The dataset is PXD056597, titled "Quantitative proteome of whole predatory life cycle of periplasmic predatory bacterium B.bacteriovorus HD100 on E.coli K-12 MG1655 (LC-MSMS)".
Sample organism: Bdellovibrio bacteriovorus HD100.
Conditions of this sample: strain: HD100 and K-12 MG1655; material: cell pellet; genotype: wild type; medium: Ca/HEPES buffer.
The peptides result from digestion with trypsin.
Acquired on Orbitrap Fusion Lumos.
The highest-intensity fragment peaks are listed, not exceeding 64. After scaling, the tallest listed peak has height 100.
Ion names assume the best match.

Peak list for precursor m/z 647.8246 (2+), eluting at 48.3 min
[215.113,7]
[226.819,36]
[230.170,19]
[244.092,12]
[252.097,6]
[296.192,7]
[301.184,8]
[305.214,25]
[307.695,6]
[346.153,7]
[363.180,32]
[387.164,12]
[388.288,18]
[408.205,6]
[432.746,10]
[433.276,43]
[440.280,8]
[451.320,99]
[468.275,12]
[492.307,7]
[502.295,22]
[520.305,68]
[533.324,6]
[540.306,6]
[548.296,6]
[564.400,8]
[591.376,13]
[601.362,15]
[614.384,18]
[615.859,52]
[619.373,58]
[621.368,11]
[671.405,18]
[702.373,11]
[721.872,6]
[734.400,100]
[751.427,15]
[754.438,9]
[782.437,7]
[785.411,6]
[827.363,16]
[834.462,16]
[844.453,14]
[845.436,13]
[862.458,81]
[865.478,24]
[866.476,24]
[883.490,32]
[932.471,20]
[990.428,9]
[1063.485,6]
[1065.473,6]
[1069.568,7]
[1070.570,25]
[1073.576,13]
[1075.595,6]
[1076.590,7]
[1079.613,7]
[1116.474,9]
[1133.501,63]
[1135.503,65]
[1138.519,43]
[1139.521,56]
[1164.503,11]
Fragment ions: 363.180 (y3) | 305.214 (tag ion) | 932.471 (b5) | 827.363 (y7) | 468.275 (b1) | 702.373 (b3) | 440.280 (a1) | 215.113 (y2-NH3) | 346.153 (y3-NH3) | 785.411 (b4-H2O)
Candidate: [TMTpro]-YYATEMGR
Probability: 0.80
Observed mass: 1293.635 Da